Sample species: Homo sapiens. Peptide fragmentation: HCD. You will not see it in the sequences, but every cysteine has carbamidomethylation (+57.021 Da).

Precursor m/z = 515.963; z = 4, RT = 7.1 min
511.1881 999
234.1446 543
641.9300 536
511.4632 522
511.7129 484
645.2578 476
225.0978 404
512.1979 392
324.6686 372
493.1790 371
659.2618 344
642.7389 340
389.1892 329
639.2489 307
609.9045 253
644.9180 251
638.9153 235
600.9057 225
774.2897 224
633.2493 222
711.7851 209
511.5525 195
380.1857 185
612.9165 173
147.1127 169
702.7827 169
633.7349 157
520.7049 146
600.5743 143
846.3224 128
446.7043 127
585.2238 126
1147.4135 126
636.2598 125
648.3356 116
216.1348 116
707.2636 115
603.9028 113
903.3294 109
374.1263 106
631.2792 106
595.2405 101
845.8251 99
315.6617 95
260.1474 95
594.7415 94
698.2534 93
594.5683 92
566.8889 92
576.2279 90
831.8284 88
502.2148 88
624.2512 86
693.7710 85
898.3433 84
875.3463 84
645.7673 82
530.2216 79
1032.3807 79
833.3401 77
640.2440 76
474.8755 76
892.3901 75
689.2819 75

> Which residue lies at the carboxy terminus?
Lysine [K].

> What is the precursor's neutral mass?
From (m/z − 1.00728) × 4 we get 2059.823 Da.

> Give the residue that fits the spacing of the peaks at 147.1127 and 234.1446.
For a gap of 87.0319, the match is serine (S), with residue mass 87.0320.

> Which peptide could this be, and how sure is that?
HSGNDERDEEDEERESK (very likely, 90%)

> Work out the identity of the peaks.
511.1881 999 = b5
234.1446 543 = y2
641.9300 536 = y16(3+)
511.4632 522 = precursor-H2O(4+)
511.7129 484 = precursor-NH3(4+)
645.2578 476 = n/a
225.0978 404 = b2
512.1979 392 = n/a
324.6686 372 = y5(2+)
493.1790 371 = b5-H2O
659.2618 344 = n/a
642.7389 340 = b11(2+)
389.1892 329 = y6(2+)
639.2489 307 = b16(3+) isotope
609.9045 253 = b15(3+)
644.9180 251 = n/a
638.9153 235 = b16(3+)
600.9057 225 = n/a
774.2897 224 = n/a
633.2493 222 = n/a
711.7851 209 = n/a
511.5525 195 = n/a
380.1857 185 = y6-H2O(2+)
612.9165 173 = y15(3+)
147.1127 169 = y1
702.7827 169 = n/a
633.7349 157 = b11-H2O(2+)
520.7049 146 = b9(2+)
600.5743 143 = n/a
846.3224 128 = n/a
446.7043 127 = y7(2+)
585.2238 126 = b10(2+)
1147.4135 126 = n/a
636.2598 125 = n/a
648.3356 116 = y5
216.1348 116 = y2-H2O
707.2636 115 = b12(2+)
603.9028 113 = n/a
903.3294 109 = n/a
374.1263 106 = n/a
631.2792 106 = n/a
595.2405 101 = n/a
845.8251 99 = n/a
315.6617 95 = y5-H2O(2+)
260.1474 95 = y4(2+)
594.7415 94 = n/a
698.2534 93 = b12-H2O(2+)
594.5683 92 = n/a
566.8889 92 = b14(3+)
576.2279 90 = n/a
831.8284 88 = n/a
502.2148 88 = y8-H2O(2+)
624.2512 86 = y10-H2O(2+)
693.7710 85 = n/a
898.3433 84 = n/a
875.3463 84 = n/a
645.7673 82 = n/a
530.2216 79 = internal ERDE
1032.3807 79 = n/a
833.3401 77 = y13(2+)
640.2440 76 = n/a
474.8755 76 = n/a
892.3901 75 = y7
689.2819 75 = n/a